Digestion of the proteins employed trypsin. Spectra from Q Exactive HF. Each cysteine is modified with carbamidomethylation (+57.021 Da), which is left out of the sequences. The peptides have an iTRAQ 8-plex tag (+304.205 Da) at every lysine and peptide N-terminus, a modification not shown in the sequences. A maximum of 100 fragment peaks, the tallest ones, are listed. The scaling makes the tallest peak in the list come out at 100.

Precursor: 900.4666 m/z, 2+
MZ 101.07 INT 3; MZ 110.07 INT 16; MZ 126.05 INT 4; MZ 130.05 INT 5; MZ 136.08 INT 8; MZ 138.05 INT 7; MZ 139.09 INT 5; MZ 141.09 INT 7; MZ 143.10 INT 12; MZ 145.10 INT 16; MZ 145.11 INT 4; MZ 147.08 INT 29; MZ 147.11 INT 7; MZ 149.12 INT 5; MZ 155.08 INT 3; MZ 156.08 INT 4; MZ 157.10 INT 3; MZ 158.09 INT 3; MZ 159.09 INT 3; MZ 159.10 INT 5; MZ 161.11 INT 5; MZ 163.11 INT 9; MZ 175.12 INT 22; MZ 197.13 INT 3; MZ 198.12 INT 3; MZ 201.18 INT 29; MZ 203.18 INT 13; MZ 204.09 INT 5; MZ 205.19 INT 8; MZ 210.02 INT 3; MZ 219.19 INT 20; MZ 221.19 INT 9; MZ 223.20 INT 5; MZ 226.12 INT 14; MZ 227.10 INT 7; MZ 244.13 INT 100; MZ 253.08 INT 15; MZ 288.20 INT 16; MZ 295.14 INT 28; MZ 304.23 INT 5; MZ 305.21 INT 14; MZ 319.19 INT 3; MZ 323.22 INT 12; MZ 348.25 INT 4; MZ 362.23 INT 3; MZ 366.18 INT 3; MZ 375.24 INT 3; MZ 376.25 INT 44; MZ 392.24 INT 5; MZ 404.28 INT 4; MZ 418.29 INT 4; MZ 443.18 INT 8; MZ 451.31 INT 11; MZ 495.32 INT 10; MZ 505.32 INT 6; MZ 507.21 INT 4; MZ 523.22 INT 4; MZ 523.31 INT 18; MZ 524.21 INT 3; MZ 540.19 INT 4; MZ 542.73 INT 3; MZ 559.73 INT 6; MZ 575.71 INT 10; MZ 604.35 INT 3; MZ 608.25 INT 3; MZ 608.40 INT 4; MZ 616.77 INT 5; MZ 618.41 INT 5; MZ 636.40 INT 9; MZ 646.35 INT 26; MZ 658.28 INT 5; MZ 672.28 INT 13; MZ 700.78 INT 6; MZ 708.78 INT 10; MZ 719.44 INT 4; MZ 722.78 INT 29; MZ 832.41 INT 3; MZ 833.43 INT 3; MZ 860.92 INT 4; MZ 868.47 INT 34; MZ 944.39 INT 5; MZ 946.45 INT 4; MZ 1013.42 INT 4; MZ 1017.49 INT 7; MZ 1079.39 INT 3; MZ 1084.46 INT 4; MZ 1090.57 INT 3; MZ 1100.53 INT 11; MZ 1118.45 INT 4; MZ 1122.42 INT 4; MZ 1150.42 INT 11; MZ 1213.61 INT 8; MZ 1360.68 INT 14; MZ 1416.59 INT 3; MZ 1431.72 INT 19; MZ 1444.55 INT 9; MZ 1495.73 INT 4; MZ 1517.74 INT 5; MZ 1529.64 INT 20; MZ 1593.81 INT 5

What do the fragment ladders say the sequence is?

Precursor m/z = 900.4666, charge = 2+, neutral mass = 1798.919 Da.

y ions: C-terminus first, starting mass water plus a proton (19.018):
y1 175.12: +156.10 = R
y2 288.20: +113.08 = L/I
y? 646.35: +358.15 = an unresolved gap
y? 832.41: +186.06 = a gap that fits W, or A + D, or E + G (order open)
y? 946.45: +114.04 = N
y? 1017.49: +71.04 = A
Remainder from the last y ion to MH+: 782.44 = an unresolved gap

With a proton (1.007) as the starting point, the b ladder from the N-terminus reads:
b1 376.25: +375.24 = A with the terminal +304.21
b2 523.31: +147.06 = F
b3 636.40: +113.09 = L/I

Between the cleavages of b 636.40 and y 1017.49, by the precursor mass: 147.04 = M(+15.99)

Partial sequence: AFLM[+15.9949]AN<gap 186.06><gap 358.15>LR. Each L may be isoleucine.

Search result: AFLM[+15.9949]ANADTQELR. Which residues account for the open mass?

AD accounts for the 186.06 gap (calc. 186.064).
TQE accounts for the 358.15 gap (calc. 358.149).
Peptide mass: 1798.919 Da (calculated).

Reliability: almost certain
Assigned peaks:
101.07 imm Q
158.09 y1-NH3
175.12 y1
288.20 y2
348.25 a1
376.25 b1
495.32 a2
523.31 b2
608.40 a3
636.40 b3
646.35 y5
719.44 b4-CH4SO
832.41 y7
868.47 precursor-CH4SO^2
946.45 y8
1017.49 y9
1100.53 y10-CH4SO
1213.61 y11-CH4SO
1360.68 y12-CH4SO